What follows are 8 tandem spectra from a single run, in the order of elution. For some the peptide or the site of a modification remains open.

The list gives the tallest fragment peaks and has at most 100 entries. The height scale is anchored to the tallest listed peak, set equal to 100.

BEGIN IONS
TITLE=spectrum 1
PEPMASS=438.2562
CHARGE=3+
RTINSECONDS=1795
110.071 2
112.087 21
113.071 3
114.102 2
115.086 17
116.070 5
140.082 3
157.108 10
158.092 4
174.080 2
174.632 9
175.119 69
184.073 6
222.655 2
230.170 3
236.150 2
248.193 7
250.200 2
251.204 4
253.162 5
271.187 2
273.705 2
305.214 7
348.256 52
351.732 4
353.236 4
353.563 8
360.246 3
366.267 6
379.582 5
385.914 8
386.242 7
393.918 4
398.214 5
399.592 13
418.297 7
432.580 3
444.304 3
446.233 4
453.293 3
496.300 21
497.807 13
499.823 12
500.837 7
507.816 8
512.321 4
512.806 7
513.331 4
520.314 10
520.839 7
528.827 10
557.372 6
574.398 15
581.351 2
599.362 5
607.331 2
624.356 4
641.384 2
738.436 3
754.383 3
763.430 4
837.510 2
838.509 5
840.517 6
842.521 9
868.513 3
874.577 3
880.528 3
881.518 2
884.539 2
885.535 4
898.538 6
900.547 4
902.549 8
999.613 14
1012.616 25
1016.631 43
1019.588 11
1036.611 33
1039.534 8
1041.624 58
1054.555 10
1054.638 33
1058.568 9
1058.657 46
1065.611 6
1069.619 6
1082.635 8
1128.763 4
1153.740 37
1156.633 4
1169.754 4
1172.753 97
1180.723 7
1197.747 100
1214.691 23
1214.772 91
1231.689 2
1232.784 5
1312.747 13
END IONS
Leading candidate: [TMTpro]-LRQS[Phospho]LRR - 90%
Share of listed intensity explained: 15%
Neutral mass: 1311.747 Da
Peak annotations: 175.119 = y1 | 112.087 = R-NH3 immonium | 574.398 = b2 | 1312.747 = precursor | 157.108 = y1-H2O | 520.839 = b6-H3PO4++ | 418.297 = b1 | 305.214 = tag ion | 386.242 = b4-H3PO4++ | 557.372 = b2-NH3 | 351.732 = b3++ | 158.092 = y1-NH3 | 432.580 = precursor-NH3+++ | 444.304 = y3 | 641.384 = y5-H3PO4 | 222.655 = y3++

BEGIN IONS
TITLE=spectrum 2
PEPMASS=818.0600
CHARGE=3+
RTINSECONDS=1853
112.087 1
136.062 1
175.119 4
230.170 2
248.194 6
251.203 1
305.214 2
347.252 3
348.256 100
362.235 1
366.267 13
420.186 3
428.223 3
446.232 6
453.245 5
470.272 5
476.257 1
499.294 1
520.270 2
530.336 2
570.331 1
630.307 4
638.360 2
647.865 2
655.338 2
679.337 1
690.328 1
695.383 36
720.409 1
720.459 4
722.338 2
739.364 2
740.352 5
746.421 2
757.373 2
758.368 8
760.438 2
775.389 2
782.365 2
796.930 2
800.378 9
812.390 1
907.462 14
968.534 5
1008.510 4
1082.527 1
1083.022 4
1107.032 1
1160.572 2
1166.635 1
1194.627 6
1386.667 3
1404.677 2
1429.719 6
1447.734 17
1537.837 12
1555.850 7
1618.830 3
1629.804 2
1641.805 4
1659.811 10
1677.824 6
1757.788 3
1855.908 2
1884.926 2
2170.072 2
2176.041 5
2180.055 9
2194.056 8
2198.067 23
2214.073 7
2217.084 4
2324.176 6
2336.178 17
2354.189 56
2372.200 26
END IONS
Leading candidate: [TMTpro]-GHAGGQRPEPSS[Phospho]PDGPAPPTR - 90%; or [TMTpro]-GHAGGQRPEPS[Phospho]SPDGPAPPTR - 5%
Share of listed intensity explained: 24%
Neutral mass: 2451.158 Da
Peak annotations (top candidate): 695.383 = y7 | 1447.734 = b12-H3PO4 | 907.462 = y9 | 1659.811 = b14-H3PO4 | 1194.627 = b9 | 470.272 = y4 | 968.534 = b7 | 453.245 = y4-NH3 | 175.119 = y1 | 1386.667 = y14-H3PO4 | 1757.788 = b14 | 1855.908 = y19-H3PO4 | 1160.572 = y12-H3PO4 | 638.360 = y6 | 305.214 = tag ion | 1884.926 = b17-H3PO4 | 1166.635 = a9 | 499.294 = b2 | 476.257 = b7-NH3++ | 570.331 = b3 | 362.235 = b1 | 112.087 = R-NH3 immonium | 812.390 = precursor-NH3+++

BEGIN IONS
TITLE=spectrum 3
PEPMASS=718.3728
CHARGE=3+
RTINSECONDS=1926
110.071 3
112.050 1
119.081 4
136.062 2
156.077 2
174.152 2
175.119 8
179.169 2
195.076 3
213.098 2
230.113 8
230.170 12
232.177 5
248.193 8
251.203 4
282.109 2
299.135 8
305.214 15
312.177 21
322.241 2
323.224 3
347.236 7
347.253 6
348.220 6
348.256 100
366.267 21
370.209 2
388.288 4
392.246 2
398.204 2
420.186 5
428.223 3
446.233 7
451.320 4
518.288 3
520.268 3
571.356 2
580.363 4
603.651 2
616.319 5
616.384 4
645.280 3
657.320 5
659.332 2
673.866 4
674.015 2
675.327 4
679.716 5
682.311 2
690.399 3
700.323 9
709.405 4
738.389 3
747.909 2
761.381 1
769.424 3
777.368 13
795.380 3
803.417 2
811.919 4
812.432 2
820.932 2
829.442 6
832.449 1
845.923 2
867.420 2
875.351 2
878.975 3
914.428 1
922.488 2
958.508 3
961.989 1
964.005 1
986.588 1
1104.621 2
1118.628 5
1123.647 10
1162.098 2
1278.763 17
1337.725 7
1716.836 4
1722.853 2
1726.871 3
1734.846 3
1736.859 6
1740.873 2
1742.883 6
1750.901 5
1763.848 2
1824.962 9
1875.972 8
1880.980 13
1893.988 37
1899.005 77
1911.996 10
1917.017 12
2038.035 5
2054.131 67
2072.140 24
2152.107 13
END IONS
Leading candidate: [TMTpro]-SGS[Phospho]GSDHK[TMTpro]EEK[TMTpro] - 85%
Share of listed intensity explained: 11%
Neutral mass: 2152.097 Da
Peak annotations: 1278.763 = y5 | 305.214 = tag ion | 777.368 = b6-H3PO4 | 451.320 = y1 | 580.363 = y2 | 673.866 = b8-H3PO4++ | 709.405 = y3 | 110.071 = H immonium | 769.424 = y8++ | 518.288 = b3-H3PO4 | 738.389 = b9-H3PO4++ | 392.246 = b1 | 571.356 = y4++ | 875.351 = b6 | 832.449 = y10-H3PO4++ | 914.428 = b7-H3PO4

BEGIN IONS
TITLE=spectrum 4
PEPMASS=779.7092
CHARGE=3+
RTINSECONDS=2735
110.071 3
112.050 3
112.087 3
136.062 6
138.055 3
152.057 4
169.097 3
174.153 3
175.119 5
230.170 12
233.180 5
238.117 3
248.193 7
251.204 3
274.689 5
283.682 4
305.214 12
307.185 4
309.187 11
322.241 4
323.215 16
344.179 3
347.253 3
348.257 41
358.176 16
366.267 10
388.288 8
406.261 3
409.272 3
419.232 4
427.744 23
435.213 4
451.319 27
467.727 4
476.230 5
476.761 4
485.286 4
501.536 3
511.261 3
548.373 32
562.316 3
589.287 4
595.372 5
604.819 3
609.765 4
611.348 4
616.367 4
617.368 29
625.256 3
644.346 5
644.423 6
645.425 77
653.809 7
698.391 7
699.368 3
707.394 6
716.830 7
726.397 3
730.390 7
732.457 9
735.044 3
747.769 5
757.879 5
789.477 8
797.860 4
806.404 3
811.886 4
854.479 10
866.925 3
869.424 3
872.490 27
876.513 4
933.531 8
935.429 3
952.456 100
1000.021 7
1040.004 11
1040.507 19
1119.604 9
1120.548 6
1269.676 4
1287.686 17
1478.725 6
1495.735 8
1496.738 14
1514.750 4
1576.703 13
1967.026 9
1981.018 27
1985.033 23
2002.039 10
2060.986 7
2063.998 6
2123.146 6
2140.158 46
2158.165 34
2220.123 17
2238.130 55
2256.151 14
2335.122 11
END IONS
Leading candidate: [TMTpro]-SRS[Phospho]PGT[Phospho]PAGEGSGSPPK[TMTpro] - 70%; or [TMTpro]-S[Phospho]RSPGT[Phospho]PAGEGSGSPPK[TMTpro] - 30%
Neutral mass: 2336.106 Da
Peak annotations (top candidate): 952.456 = b6-H3PO4 | 645.425 = y3 | 548.373 = y2 | 617.368 = b3-H3PO4 | 451.319 = y1 | 1287.686 = y11 | 323.215 = y3++ | 358.176 = b3++ | 305.214 = tag ion | 309.187 = b3-H3PO4++ | 1119.604 = y9 | 732.457 = y4 | 933.531 = y7 | 789.477 = y5 | 653.809 = b10-H3PO4++ | 1120.548 = b8-H3PO4 | 274.689 = y2++ | 644.346 = y11++ | 435.213 = b5++ | 876.513 = y6 | 1269.676 = y11-H2O | 797.860 = b14-H3PO4++ | 589.287 = b9-H3PO4++ | 811.886 = y14++ | 609.765 = b8++ | 869.424 = b5 | 112.087 = R-NH3 immonium

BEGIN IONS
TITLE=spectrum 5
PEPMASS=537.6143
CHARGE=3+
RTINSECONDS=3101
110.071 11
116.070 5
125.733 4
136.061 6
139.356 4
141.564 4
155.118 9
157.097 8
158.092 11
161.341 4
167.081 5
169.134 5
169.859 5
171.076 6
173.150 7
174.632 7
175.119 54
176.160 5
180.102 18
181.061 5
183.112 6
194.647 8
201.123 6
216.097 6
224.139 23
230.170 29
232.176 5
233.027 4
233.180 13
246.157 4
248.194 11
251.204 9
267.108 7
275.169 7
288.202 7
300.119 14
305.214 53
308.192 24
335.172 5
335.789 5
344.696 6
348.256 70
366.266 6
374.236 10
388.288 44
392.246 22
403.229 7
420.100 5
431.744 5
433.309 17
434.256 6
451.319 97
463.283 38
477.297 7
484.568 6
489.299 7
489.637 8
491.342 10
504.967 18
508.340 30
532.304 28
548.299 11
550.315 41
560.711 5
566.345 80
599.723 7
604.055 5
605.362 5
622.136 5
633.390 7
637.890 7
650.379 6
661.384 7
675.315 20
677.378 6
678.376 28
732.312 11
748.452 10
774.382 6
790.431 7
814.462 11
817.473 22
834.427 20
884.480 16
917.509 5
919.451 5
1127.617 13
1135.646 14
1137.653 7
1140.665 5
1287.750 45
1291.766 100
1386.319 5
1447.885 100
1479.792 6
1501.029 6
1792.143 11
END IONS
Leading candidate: [TMTpro]-SASQS[Phospho]SLDK[TMTpro] - 55%; or [TMTpro]-SASQSS[Phospho]LDK[TMTpro] - 40%
Neutral mass: 1609.821 Da
Peak annotations (top candidate): 451.319 = y1 | 566.345 = y2 | 305.214 = tag ion | 550.315 = b3 | 463.283 = b2 | 532.304 = b3-H2O | 678.376 = b4 | 392.246 = b1 | 834.427 = b6-H3PO4 | 433.309 = y1-H2O | 748.452 = y4-H2O | 650.379 = a4

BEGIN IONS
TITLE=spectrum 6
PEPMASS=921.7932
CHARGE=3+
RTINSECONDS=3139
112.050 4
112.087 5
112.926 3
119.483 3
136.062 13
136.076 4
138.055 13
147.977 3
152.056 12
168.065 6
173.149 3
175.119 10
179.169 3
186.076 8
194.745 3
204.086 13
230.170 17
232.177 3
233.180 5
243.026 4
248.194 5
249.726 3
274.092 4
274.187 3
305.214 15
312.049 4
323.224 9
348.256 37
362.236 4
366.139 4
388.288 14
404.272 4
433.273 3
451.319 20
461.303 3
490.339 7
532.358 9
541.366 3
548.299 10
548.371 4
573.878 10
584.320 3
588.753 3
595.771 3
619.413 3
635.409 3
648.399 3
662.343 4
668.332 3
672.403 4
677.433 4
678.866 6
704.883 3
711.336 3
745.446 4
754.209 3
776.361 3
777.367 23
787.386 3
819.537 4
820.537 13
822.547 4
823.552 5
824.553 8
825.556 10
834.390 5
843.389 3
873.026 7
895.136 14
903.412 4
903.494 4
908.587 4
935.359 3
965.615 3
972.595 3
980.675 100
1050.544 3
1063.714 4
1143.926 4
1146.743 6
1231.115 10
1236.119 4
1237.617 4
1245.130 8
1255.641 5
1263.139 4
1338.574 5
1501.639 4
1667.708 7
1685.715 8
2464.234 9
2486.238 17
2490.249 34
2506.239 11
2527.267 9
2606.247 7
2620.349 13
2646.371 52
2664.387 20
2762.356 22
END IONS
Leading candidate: [TMTpro]-GADNDGSGSESGYTT[Phospho]PK[TMTpro]K[TMTpro] - 90%
Share of listed intensity explained: 26%
Neutral mass: 2762.358 Da
Peak annotations: 980.675 = y3 | 777.367 = b5 | 451.319 = y1 | 305.214 = tag ion | 548.299 = b3 | 532.358 = y4-H3PO4++ | 1685.715 = b15-H3PO4 | 1338.574 = b12 | 834.390 = b6 | 1063.714 = y4-H3PO4 | 136.076 = Y immonium | 1501.639 = b13 | 662.343 = b4 | 362.236 = b1 | 903.412 = b7-H2O | 704.883 = y6-NH3++ | 433.273 = b2

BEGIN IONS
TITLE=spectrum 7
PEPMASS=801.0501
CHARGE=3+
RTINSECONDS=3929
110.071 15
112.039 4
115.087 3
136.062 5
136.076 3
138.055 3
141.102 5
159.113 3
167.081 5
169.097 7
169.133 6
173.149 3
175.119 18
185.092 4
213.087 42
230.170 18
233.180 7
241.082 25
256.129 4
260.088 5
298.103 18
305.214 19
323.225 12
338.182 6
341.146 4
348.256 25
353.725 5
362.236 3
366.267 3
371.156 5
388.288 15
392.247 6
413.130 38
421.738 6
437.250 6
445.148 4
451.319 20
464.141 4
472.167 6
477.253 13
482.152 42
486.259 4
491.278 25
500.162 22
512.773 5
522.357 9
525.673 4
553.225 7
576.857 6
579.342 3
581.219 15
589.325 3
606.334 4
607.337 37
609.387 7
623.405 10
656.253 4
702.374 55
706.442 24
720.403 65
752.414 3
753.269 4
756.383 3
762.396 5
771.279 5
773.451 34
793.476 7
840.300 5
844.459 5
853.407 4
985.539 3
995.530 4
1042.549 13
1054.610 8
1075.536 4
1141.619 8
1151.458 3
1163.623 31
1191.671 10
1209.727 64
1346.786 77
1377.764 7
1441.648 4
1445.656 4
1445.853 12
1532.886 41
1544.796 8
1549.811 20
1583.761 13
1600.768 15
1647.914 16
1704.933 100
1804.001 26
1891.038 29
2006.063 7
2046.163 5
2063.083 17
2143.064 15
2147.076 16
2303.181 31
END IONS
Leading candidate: [Acetyl]-S[Phospho]EGDSVGDSVHGK[TMTpro]PSVVYR - 99%
Share of listed intensity explained: 47%
Neutral mass: 2400.128 Da
Peak annotations: 1704.933 = y13 | 1346.786 = y9 | 720.403 = y6 | 1209.727 = y8 | 1532.886 = y11 | 413.130 = b4-H3PO4 | 1891.038 = y15 | 1804.001 = y14 | 241.082 = b2-H3PO4 | 500.162 = b5-H3PO4 | 305.214 = tag ion | 298.103 = b3-H3PO4 | 175.119 = y1 | 2063.083 = y17 | 1647.914 = y12 | 110.071 = H immonium | 1583.761 = b13-H3PO4 | 1445.853 = y10 | 2006.063 = y16 | 576.857 = y7++ | 437.250 = y3 | 338.182 = y2 | 844.459 = y13-NH3++ | 771.279 = b8-H3PO4 | 167.081 = int PS-H2O | 260.088 = int GDS | 656.253 = b7-H3PO4 | 185.092 = int PS | 1151.458 = b12-H3PO4 | 136.076 = Y immonium

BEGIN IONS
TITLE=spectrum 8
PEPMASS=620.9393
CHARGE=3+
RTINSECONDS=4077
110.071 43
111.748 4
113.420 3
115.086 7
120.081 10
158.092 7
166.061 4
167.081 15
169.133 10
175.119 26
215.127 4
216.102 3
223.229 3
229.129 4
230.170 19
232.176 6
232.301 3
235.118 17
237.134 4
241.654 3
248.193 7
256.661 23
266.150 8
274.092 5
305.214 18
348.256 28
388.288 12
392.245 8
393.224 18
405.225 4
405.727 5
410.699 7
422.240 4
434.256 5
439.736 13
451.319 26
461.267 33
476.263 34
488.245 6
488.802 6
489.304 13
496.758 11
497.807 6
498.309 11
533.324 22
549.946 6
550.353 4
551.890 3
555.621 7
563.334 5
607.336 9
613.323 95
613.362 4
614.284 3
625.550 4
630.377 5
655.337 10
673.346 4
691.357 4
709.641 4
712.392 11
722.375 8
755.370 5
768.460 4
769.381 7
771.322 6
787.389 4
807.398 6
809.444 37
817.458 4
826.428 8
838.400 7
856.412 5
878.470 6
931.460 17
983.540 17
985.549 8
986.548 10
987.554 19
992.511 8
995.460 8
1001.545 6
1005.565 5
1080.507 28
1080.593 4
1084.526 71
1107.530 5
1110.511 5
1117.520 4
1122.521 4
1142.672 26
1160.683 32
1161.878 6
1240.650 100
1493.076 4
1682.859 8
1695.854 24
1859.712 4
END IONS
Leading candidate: [TMTpro]-SS[Phospho]PDNS[Phospho]PVHGMLR - 98%
Share of listed intensity explained: 30%
Neutral mass: 1859.796 Da
Peak annotations: 613.323 = y5 | 110.071 = H immonium | 809.444 = y7 | 476.263 = y4 | 461.267 = b2-H3PO4 | 175.119 = y1 | 305.214 = tag ion | 439.736 = y8-H3PO4++ | 712.392 = y6 | 496.758 = y9-H3PO4++ | 392.245 = b1 | 992.511 = y9-H3PO4 | 158.092 = y1-NH3 | 771.322 = b4 | 878.470 = y8-H3PO4 | 1107.530 = y10-H3PO4 | 787.389 = b5-H3PO4 | 673.346 = b4-H3PO4 | 405.225 = y7++

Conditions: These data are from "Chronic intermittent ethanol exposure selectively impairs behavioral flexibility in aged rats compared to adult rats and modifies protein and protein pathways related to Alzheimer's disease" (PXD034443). The sample was obtained from Rattus norvegicus. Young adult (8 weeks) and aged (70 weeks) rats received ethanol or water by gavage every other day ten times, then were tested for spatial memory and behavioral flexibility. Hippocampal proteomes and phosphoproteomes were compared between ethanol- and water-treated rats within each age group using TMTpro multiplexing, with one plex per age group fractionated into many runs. Sample conditions: material: hippocampus; time: aged (70 weeks old at start); extract: phosphopeptide enrichment; tmt mix: ethanol gavage and water gavage rats; fraction: 5. Protease: trypsin. What were the spectra measured on? Q Exactive HF.